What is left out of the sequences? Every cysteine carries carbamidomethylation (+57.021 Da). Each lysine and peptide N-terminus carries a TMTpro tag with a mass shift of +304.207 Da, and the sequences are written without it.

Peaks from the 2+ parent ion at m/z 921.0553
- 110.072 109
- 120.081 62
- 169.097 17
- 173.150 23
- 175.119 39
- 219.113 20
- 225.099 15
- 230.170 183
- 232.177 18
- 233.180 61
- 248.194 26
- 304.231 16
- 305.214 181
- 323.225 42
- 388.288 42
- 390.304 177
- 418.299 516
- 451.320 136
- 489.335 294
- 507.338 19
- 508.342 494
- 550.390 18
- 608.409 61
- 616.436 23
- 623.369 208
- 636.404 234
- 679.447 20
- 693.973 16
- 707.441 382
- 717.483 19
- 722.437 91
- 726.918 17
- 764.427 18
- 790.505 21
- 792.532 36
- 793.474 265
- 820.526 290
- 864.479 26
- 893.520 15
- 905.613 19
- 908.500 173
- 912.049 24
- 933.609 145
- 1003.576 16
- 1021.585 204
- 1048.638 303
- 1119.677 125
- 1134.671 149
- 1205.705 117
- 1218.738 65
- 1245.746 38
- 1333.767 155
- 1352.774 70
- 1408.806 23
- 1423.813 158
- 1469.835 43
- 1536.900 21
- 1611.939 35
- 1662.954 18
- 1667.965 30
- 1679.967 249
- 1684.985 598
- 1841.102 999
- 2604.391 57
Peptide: IAFAILDAVDGK
Reliability: very strong, 99%
Modified residues: only the fixed ones
Molecular formula: C73[13C]14H143N15[15N]4O23
Intensity explained: 77%
Taxon: Python bivittatus
Order taken from the database: none
Identified fragments:
mz,ion
120.081,Imm-F
219.113,internal-AF
305.214,intact tag
390.304,a1
418.299,b1
451.320,y1
489.335,b2
508.342,y2
608.409,a3
623.369,y3
636.404,b3
679.447,a4
707.441,b4
722.437,y4
792.532,a5
793.474,y5
820.526,b5
905.613,a6
908.500,y6
912.049,precursor-H2O++
933.609,b6
1003.576,y7-H2O
1021.585,y7
1048.638,b7
1119.677,b8
1134.671,y8
1205.705,y9
1218.738,b9
1333.767,b10
1352.774,y10
1423.813,y11
1841.102,precursor

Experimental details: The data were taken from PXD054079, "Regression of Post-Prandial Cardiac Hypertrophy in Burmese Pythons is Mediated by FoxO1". The sample was sourced from Python bivittatus. Experimental condition: material: heart ventricle tissue; mixed: pooled feeding timepoints (TMT multiplex). Peptides were generated by digestion with trypsin. Measurements were performed with Q Exactive HF-X as the instrument. Fragment peaks have been charge-reduced to 1+ wherever their charge could be determined.